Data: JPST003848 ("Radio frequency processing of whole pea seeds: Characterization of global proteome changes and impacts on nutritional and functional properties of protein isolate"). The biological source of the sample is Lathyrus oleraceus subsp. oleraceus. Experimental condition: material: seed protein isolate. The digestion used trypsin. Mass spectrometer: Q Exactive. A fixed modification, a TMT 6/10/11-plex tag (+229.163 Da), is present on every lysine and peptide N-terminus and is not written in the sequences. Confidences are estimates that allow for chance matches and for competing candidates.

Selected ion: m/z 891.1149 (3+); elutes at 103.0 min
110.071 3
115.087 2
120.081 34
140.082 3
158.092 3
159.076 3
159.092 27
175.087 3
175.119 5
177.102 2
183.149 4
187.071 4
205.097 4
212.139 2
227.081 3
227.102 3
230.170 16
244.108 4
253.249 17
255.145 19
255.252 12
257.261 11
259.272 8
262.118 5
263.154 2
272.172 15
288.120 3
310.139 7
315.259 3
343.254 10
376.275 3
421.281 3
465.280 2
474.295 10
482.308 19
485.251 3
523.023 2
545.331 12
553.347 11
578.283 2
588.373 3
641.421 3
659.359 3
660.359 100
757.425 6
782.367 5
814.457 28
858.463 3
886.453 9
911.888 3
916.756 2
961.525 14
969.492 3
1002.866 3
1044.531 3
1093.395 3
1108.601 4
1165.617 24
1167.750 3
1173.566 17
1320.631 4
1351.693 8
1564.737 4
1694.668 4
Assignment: LMADPETGEFWGFFGGFAPLPR
Probability correct: 99%
Modifications: only the fixed ones | Molecular formula: C125[13C]4H180N27[15N]O32S | Precursor mass error: +3.2 ppm | Share of listed intensity explained: 77% | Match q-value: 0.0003 | Source protein: Villin-4 (KIW84_014048, A0A9D5GYM0) | Taxon: Pisum sativum | Measured neutral mass: 2670.323 Da | Residues the ladder does not order: P5-E6, T7-G8, G15-F17, P19-L20
Marked peaks: 175.12 -> y1; 272.17 -> y2; 482.31 -> y4; 553.35 -> y5; 814.46 -> y8; 961.53 -> y9; 1108.60 -> y10; 1165.62 -> y11; 1351.69 -> y12; 343.25 -> b1; 474.30 -> b2; 545.33 -> b3; 660.36 -> b4; 886.45 -> b6; 1044.53 -> b8; 1173.57 -> b9; 1320.63 -> b10; 158.09 -> y1-NH3; 255.15 -> y2-NH3; 465.28 -> y4-NH3; 969.49 -> b7-H2O; 315.26 -> a1; 858.46 -> a6; 159.08 -> int TG; 177.10 -> int GF-CO; 187.07 -> int AD; 205.10 -> int GF; 227.10 -> int PE; 244.11 -> int WG; 262.12 -> int FGG; 288.12 -> int ETG; 120.08 -> Imm-F; 159.09 -> Imm-W; 230.17 -> cleaved tag